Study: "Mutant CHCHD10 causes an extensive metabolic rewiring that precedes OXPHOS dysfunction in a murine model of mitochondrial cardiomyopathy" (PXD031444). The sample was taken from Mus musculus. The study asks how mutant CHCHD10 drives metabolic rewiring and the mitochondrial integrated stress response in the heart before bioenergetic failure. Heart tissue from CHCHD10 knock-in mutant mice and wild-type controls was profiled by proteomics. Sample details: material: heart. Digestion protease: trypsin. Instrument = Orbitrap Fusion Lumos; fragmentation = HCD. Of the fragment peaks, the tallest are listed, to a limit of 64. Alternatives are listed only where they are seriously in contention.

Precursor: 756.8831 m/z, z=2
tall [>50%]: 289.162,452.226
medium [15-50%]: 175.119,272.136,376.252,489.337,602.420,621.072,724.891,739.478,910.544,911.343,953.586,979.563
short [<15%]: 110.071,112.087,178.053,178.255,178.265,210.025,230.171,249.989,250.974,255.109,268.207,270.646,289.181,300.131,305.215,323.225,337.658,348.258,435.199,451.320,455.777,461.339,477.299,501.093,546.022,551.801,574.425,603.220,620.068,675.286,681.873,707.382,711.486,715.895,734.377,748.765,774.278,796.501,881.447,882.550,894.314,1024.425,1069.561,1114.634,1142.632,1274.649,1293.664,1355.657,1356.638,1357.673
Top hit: [TMTpro]-ALLHGNC[Trioxidation]YNR - highly likely
Chemical formula: C57[13C]7H102N18[15N]2O20S
Theoretical neutral mass: 1511.7476 Da
Matched intensity: 66%
Neutral mass: 1511.752 Da
Ions assigned:
- immonium H, 110.071
- immonium R-NH3, 112.087
- y1, 175.119
- y2-NH3, 272.136
- y2, 289.162
- tag ion, 305.215
- a1, 348.258
- b1, 376.252
- y3-NH3, 435.199
- y3, 452.226
- b6^2, 455.777
- a2, 461.339
- b2, 489.337
- a3, 574.425
- b3, 602.420
- y4, 603.220
- a4, 711.486
- b4, 739.478
- y6, 774.278
- b5, 796.501
- a6, 882.550
- y7-NH3, 894.314
- b6, 910.544
- y7, 911.343
- y8, 1024.425